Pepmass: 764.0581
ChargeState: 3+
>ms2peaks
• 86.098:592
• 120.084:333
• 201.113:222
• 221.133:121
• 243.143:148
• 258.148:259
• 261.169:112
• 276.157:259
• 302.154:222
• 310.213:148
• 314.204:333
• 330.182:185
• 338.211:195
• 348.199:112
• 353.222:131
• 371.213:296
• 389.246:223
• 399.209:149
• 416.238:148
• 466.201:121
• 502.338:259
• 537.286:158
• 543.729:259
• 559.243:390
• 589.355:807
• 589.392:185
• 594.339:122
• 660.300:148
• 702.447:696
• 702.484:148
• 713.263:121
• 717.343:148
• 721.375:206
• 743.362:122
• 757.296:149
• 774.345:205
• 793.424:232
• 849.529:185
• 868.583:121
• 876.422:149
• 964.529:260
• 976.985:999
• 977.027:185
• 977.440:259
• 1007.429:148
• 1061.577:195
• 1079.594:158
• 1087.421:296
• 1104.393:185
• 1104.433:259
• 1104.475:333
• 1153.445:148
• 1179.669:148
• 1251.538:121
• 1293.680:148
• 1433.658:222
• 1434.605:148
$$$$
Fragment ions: {"y2": 276.16, "y3": 389.25, "y5": 589.36, "y6": 702.45, "y11": 1293.68, "y17++": 976.99, "b3": 338.21, "y2-H2O": 258.15, "a3": 310.21, "internal-PGF": 302.15, "internal-PPGF": 399.21, "internal-PPGFC(+57.02)": 559.24, "imm(L/I)": 86.10, "imm(F)": 120.08}
Possible peptides: {"(-17.03)-QIIPPGFC(+57.02)TNTNDFLSLLEK": 0.90}
Elemental formula: C104H160N24O32S; Share of listed intensity explained: 41%; Cleavages seen: 6 of 19; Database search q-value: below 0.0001; Taxon: Homo sapiens; Neutral mass: 2289.152 Da

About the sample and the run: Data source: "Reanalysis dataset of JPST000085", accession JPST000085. The origin of the sample is Homo sapiens. Recorded for this sample: strain: 585A1 induced pluripotent stem cell line; material: cells. The enzyme used for digestion was trypsin. Mass spectrometer used: TripleTOF 5600.